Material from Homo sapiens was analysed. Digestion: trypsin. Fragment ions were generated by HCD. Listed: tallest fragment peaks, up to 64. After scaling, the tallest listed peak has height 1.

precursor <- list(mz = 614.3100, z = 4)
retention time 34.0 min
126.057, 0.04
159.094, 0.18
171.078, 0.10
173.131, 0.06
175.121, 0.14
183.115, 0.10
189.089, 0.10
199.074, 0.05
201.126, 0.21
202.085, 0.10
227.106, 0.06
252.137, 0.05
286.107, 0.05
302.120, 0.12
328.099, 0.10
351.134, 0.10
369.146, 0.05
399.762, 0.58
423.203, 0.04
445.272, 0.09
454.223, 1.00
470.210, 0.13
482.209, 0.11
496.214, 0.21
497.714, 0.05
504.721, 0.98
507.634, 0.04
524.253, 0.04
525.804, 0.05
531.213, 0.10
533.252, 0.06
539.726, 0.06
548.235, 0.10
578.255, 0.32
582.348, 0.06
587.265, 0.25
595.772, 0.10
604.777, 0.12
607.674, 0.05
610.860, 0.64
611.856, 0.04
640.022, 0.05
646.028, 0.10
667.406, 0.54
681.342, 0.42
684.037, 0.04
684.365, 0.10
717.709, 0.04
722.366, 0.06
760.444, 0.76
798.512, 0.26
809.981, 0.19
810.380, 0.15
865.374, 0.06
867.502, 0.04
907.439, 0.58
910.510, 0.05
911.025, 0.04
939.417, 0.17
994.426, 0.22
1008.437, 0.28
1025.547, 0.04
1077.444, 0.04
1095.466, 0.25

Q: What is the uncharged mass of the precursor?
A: Take the m/z, subtract 1.00728, multiply what remains by 4, and you get 2453.211 Da.

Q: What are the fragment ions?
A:
175.121  y1 +R
445.272  y3 +NR
798.512  y6 +PKK
399.762  y6++
525.804  y8++ +HD
582.348  y9++ +L
610.860  y10++ +G
667.406  y11++ +I
760.444  y12++ +W
809.981  y13++ +V
910.510  y15++ +SN
1025.547  y17++ +DD
684.037  y17+++
717.709  y18+++ +T
199.074  b2-H2O
286.107  b3-H2O
189.089  a2
423.203  internal GLHD
159.094  immonium W

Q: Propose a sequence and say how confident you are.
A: ESSTDDSNVWIGLHDPKKNRR [0.90]